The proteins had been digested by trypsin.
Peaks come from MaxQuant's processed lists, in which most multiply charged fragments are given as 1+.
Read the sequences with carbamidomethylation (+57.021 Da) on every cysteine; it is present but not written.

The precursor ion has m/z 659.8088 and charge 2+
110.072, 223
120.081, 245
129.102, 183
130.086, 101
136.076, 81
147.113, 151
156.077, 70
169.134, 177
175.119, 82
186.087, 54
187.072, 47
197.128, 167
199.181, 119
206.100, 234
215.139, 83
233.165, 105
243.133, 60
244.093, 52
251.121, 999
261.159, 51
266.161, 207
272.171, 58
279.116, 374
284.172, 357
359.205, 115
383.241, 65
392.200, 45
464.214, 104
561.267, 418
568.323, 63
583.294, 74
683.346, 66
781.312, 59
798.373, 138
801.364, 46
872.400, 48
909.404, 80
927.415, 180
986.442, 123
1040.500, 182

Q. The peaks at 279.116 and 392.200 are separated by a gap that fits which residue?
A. Observed 113.084, residue mass 113.084, matched to leucine or isoleucine (L/I).

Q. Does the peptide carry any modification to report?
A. No.

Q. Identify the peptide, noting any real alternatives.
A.
1. MFLEDDNAVHK, 99%

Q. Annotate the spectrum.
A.
| m/z | ion |
|---|---|
| 251.121 | a(2) |
| 279.116 | b(2) |
| 284.172 | y(2) |
| 120.081 | Imm-F |
| 110.072 | Imm-H |
| 266.161 | y(2)-H2O |
| 129.102 | y(1)-H2O |
| 1040.500 | y(9) |
| 927.415 | y(8) |
| 147.113 | y(1) |
| 798.373 | y(7) |
| 233.165 | FL-CO internal |
| 464.214 | y(8)(2+) |
| 130.086 | y(1)-NH3 |
| 215.139 | LE-CO internal |
| 909.404 | y(8)-H2O |
| 683.346 | y(6) |
| 383.241 | y(3) |
| 568.323 | y(5) |
| 243.133 | LE internal |
| 186.087 | NA internal |
| 261.159 | FL internal |
| 392.200 | b(3) |